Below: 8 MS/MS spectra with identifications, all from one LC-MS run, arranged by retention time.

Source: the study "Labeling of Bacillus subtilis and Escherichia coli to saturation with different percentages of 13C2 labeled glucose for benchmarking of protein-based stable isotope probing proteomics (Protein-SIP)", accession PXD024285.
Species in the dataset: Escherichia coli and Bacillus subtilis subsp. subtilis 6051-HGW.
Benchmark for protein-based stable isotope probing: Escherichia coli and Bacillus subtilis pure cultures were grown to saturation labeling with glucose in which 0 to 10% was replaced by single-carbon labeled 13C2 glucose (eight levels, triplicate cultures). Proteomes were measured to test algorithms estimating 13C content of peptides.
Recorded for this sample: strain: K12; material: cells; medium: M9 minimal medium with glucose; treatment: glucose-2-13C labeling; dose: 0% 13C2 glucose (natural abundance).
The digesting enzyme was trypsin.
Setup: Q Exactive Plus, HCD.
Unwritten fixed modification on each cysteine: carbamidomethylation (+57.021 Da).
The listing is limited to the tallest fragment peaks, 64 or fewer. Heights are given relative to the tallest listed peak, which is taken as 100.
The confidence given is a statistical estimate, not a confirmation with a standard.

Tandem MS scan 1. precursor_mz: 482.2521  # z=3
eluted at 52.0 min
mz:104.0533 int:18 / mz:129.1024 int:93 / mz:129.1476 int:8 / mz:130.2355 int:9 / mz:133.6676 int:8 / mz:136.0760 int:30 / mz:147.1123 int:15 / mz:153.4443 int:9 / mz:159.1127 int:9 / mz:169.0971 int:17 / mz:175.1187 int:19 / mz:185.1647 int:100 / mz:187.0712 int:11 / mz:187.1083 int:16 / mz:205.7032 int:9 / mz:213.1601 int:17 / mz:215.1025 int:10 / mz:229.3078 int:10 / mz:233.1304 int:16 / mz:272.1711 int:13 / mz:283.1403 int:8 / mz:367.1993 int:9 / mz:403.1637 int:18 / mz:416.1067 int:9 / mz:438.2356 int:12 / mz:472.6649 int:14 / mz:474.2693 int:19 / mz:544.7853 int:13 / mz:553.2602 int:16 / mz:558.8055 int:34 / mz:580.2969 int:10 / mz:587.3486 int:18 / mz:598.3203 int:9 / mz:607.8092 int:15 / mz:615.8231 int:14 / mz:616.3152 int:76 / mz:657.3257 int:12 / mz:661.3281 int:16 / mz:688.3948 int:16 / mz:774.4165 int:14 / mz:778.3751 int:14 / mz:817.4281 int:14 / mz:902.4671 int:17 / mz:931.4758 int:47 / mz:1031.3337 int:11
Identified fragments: 175.1187 -> y1 +R, 661.3281 -> y5, 774.4165 -> y6 +L, 902.4671 -> y7 +Q, 544.7853 -> y9^2 +SV, 580.2969 -> y10^2 +A, 615.8231 -> y11^2 +A, 215.1025 -> b2 +VD, 187.1083 -> a2
Best candidate: VDAASVQLDDKQR
Assignment confidence: fairly high
Not ruled out: -
Intensity explained: 14%
Neutral mass: 1443.734 Da

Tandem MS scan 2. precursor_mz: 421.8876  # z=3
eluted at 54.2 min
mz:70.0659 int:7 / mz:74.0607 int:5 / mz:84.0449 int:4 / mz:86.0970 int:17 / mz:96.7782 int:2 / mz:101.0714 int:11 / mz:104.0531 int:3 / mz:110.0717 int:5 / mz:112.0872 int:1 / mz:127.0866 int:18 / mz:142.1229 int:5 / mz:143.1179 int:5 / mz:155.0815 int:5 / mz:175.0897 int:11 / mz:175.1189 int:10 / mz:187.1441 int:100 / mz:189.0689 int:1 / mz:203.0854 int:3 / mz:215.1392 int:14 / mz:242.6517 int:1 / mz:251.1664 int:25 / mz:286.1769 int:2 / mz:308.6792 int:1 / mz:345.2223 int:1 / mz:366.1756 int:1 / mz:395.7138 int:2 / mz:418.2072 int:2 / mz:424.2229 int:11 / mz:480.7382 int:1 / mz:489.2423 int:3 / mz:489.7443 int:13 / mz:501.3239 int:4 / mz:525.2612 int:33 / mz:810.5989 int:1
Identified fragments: 175.1189 -> y1 +R, 501.3239 -> y4 +GLR, 251.1664 -> y4^2, 308.6792 -> y5^2 +D, 395.7138 -> y7^2 +SS, 424.2229 -> y8^2 +G, 489.7443 -> y9^2 +M, 525.2612 -> y10^2 +A, 215.1392 -> b2 +TI, 286.1769 -> b3 +A, 242.6517 -> y4-17^2, 480.7382 -> y9-18^2, 74.0607 -> a1, 187.1441 -> a2, 175.0897 -> int AM-28, 189.0689 -> int MG, 203.0854 -> int AM, 86.0970 -> imm L/I, 104.0531 -> imm M, 112.0872 -> imm R-17
Best candidate: TIAMGSSDGLRR
Assignment confidence: high
Not ruled out: -
Intensity explained: 79%
Neutral mass: 1262.641 Da

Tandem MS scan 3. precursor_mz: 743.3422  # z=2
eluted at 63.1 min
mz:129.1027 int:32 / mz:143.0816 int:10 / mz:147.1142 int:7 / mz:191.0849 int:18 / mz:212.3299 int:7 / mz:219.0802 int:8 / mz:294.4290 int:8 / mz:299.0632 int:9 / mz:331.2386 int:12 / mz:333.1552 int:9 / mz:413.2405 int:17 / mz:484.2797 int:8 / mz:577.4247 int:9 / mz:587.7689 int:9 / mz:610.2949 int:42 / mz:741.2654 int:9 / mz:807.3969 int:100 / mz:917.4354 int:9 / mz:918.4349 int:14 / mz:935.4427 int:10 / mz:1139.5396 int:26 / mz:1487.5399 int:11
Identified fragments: 147.1142 -> y1 +K, 807.3969 -> y8, 935.4427 -> y9 +Q, 1139.5396 -> y11 +GF, 219.0802 -> b2 +SM, 129.1027 -> y1-18, 917.4354 -> y9-18, 918.4349 -> y9-17, 191.0849 -> a2, 143.0816 -> int AA, 333.1552 -> int QGF
Best candidate: SMQGFQPGSAAYNK
Assignment confidence: fairly high
Not ruled out: -
Intensity explained: 63%
Neutral mass: 1484.670 Da

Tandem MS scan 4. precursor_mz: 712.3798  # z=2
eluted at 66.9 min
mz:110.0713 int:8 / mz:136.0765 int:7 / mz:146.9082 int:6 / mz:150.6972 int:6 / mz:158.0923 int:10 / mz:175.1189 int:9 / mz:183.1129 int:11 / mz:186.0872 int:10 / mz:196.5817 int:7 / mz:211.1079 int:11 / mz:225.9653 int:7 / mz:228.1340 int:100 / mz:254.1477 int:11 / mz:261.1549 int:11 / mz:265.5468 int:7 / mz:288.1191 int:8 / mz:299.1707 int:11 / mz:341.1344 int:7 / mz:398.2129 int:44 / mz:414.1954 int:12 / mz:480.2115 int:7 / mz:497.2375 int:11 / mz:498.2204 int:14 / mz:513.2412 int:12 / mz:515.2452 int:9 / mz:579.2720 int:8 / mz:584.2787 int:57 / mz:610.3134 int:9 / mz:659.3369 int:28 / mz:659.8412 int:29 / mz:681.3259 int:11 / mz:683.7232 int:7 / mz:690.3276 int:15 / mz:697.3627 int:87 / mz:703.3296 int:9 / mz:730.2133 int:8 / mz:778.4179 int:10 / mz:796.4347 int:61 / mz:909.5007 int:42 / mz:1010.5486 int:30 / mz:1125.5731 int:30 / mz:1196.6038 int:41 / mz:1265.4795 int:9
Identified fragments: 261.1549 -> y2 +NK, 398.2129 -> y3 +H, 513.2412 -> y4 +D, 584.2787 -> y5 +A, 697.3627 -> y6 +I, 796.4347 -> y7 +V, 909.5007 -> y8 +L, 1010.5486 -> y9 +T, 1125.5731 -> y10 +D, 1196.6038 -> y11 +A, 228.1340 -> b2 +LN, 299.1707 -> b3 +A, 414.1954 -> b4 +D, 515.2452 -> b5 +T, 778.4179 -> y7-18, 211.1079 -> b2-17, 497.2375 -> b5-18, 498.2204 -> b5-17, 610.3134 -> b6-18, 158.0923 -> int NA-28, 186.0872 -> int NA, 288.1191 -> int ADT, 110.0713 -> imm H
Best candidate: LNADTLVIADHNK
Assignment confidence: high
Not ruled out: -
Intensity explained: 75%
Neutral mass: 1422.745 Da

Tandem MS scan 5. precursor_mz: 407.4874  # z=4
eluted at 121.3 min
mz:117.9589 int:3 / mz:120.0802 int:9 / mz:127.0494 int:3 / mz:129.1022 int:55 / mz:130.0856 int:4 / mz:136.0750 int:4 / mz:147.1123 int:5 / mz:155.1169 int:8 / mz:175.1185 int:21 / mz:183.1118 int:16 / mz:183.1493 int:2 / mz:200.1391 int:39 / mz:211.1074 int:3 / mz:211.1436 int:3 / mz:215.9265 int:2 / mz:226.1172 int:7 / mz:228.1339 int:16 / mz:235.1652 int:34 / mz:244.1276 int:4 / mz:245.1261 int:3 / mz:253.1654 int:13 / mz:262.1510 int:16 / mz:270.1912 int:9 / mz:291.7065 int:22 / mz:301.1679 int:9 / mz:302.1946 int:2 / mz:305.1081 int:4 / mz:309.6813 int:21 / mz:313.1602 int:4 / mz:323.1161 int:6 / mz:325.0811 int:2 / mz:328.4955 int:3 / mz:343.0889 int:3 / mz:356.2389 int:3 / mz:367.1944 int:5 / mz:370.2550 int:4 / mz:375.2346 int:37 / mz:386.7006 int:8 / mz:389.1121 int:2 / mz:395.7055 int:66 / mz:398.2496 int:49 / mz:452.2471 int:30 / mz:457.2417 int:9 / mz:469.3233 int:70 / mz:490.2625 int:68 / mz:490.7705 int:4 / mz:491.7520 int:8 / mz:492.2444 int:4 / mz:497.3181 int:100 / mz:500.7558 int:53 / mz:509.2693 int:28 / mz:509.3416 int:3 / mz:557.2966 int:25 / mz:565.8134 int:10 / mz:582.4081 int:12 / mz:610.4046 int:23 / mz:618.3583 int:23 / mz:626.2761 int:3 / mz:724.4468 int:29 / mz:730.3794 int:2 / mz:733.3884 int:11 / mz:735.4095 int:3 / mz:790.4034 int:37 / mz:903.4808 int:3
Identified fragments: 175.1185 -> y1 +R, 262.1510 -> y2 +S, 375.2346 -> y3 +L, 490.2625 -> y4 +D, 618.3583 -> y5 +K, 309.6813 -> y5^2, 733.3884 -> y6 +D, 367.1944 -> y6^2, 790.4034 -> y7 +G, 395.7055 -> y7^2, 903.4808 -> y8 +L, 452.2471 -> y8^2, 509.2693 -> y9^2 +N, 565.8134 -> y10^2 +L, 270.1912 -> b2 +LR, 398.2496 -> b4 +AG, 497.3181 -> b5 +V, 610.4046 -> b6 +L, 724.4468 -> b7 +N, 245.1261 -> y2-17, 301.1679 -> y5-17^2, 386.7006 -> y7-18^2, 500.7558 -> y9-17^2, 557.2966 -> y10-17^2, 253.1654 -> b2-17, 370.2550 -> a4, 469.3233 -> a5, 582.4081 -> a6, 200.1391 -> int LN-28, 228.1339 -> int LN, 244.1276 -> int DK
Best candidate: LRAGVLNLGDKDLSR
Assignment confidence: high
Not ruled out: -
Intensity explained: 78%
Neutral mass: 1625.920 Da

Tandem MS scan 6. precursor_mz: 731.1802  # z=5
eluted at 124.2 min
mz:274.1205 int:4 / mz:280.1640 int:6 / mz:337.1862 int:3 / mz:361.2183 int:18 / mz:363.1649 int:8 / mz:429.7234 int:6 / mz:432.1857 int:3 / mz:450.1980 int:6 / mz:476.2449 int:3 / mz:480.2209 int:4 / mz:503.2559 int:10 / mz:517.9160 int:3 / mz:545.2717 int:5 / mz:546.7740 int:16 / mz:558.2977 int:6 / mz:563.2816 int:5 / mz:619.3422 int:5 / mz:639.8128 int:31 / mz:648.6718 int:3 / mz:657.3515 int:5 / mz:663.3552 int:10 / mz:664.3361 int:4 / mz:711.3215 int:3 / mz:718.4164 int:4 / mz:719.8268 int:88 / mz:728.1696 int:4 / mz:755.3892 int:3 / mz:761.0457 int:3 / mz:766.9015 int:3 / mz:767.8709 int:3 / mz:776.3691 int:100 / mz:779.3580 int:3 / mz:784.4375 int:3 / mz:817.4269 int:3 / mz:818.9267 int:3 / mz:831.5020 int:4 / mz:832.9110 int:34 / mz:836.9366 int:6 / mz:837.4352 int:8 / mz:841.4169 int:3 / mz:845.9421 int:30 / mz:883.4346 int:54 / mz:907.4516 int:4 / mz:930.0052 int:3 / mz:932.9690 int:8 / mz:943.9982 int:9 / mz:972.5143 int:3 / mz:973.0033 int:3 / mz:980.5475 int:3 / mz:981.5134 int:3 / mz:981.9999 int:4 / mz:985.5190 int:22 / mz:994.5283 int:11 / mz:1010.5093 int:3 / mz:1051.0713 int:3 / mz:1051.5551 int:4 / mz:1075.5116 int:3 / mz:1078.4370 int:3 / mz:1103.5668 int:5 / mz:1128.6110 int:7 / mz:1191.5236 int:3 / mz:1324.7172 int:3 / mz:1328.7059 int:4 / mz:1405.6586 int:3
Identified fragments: 361.2183 -> y3 +VSR, 476.2449 -> y4 +D, 429.7234 -> y7^2 +PRE, 503.2559 -> y8^2 +F, 546.7740 -> y9^2 +S, 639.8128 -> y10^2 +W, 719.8268 -> y11^2 +C, 480.2209 -> y11^3, 776.3691 -> y12^2 +L, 517.9160 -> y12^3, 832.9110 -> y13^2 +I, 883.4346 -> y14^2 +T, 932.9690 -> y15^2 +V, 363.1649 -> b3 +YAQ, 450.1980 -> b4 +S, 563.2816 -> b5 +L, 779.3580 -> b7 +TD, 907.4516 -> b8 +K, 1103.5668 -> b10 +PV, 766.9015 -> b14^2, 817.4269 -> b15^2 +T, 845.9421 -> b16^2 +G, 943.9982 -> b18^2 +PV, 994.5283 -> b19^2 +T, 663.3552 -> b19^3, 1051.0713 -> b20^2 +I, 841.4169 -> y7-17, 1075.5116 -> y9-17, 711.3215 -> y11-17^2, 432.1857 -> b4-18, 545.2717 -> b5-18, 836.9366 -> b16-18^2, 837.4352 -> b16-17^2, 985.5190 -> b19-18^2, 274.1205 -> int LC
Best candidate: YAQSLTDKPVKGMLTGPVTILCWSFPREDVSR
Assignment confidence: high
Not ruled out: -
Intensity explained: 83%
Neutral mass: 3650.865 Da

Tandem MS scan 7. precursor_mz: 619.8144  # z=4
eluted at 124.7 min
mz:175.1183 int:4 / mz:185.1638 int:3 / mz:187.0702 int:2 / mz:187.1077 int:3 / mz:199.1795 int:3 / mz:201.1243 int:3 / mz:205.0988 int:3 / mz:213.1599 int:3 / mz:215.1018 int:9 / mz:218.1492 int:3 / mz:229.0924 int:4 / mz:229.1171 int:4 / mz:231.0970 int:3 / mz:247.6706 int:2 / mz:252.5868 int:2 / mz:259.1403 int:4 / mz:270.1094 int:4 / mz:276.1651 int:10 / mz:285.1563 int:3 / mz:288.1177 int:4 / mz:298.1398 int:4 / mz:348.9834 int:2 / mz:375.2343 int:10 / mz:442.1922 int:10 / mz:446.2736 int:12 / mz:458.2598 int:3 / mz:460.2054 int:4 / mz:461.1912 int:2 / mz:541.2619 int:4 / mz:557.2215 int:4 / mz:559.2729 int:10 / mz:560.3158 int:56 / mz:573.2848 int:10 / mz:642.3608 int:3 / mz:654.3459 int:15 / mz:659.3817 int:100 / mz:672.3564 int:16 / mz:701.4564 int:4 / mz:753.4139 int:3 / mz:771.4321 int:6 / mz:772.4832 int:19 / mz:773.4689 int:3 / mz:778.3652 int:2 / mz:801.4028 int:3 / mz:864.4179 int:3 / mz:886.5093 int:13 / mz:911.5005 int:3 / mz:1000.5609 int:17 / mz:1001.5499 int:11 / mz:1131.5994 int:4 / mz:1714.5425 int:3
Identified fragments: 175.1183 -> y1 +R, 276.1651 -> y2 +T, 375.2343 -> y3 +V, 446.2736 -> y4 +A, 560.3158 -> y5 +N, 659.3817 -> y6 +V, 886.5093 -> y8 +NI, 1000.5609 -> y9 +N, 1131.5994 -> y10 +M, 215.1018 -> b2 +VD, 460.2054 -> b5 +TGS, 559.2729 -> b6 +V, 672.3564 -> b7 +L, 771.4321 -> b8 +V, 259.1403 -> y2-17, 642.3608 -> y6-17, 298.1398 -> b3-18, 442.1922 -> b5-18, 541.2619 -> b6-18, 654.3459 -> b7-18, 753.4139 -> b8-18, 187.1077 -> a2, 185.1638 -> int VL-28, 187.0702 -> int GE, 201.1243 -> int VT, 213.1599 -> int VL, 229.0924 -> int NN, 229.1171 -> int VE, 231.0970 -> int ET, 270.1094 -> int ESA-18, 285.1563 -> int VNA, 288.1177 -> int ESA
Best candidate: VDTGSVLVESAGETMNNIVNAVTR
Assignment confidence: high
Not ruled out: -
Intensity explained: 80%
Neutral mass: 2475.228 Da

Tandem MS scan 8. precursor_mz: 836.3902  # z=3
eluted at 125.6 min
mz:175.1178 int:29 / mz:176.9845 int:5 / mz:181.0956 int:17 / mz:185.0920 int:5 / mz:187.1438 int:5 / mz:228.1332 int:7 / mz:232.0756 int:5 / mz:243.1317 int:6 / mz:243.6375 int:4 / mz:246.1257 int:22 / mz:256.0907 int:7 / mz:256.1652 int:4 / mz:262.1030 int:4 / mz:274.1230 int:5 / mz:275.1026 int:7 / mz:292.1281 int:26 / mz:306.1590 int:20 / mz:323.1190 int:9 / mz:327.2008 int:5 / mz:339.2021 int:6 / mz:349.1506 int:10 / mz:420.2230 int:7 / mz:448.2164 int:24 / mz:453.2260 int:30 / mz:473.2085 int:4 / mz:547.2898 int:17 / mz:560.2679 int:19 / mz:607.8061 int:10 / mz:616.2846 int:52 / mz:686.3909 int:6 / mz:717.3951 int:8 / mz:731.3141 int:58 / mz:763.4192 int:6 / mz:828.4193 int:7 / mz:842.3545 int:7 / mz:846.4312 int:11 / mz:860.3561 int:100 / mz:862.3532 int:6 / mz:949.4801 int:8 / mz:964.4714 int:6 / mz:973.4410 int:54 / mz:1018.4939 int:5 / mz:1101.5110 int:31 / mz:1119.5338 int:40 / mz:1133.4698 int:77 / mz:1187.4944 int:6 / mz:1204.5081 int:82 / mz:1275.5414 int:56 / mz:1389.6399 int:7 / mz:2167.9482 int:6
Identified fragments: 175.1178 -> y1 +R, 306.1590 -> y2 +M, 453.2260 -> y3 +F, 616.2846 -> y4 +Y, 731.3141 -> y5 +D, 860.3561 -> y6 +E, 973.4410 -> y7 +L, 1133.4698 -> y8 +C, 1204.5081 -> y9 +A, 1275.5414 -> y10 +A, 292.1281 -> b2 +YQ, 349.1506 -> b3 +G, 448.2164 -> b4 +V, 547.2898 -> b5 +V, 717.3951 -> b7 +GL, 846.4312 -> b8 +E, 1018.4939 -> b10 +GD, 1119.5338 -> b11 +T, 842.3545 -> y6-18, 1187.4944 -> y9-17, 275.1026 -> b2-17, 828.4193 -> b8-18, 1101.5110 -> b11-18, 420.2230 -> a4, 232.0756 -> int AC, 243.1317 -> int LE, 246.1257 -> int CL-28, 256.1652 -> int GVV, 274.1230 -> int CL
Best candidate: YQGVVGLEGDTLAACLEDYFMR
Assignment confidence: high
Not ruled out: -
Intensity explained: 84%
Neutral mass: 2506.149 Da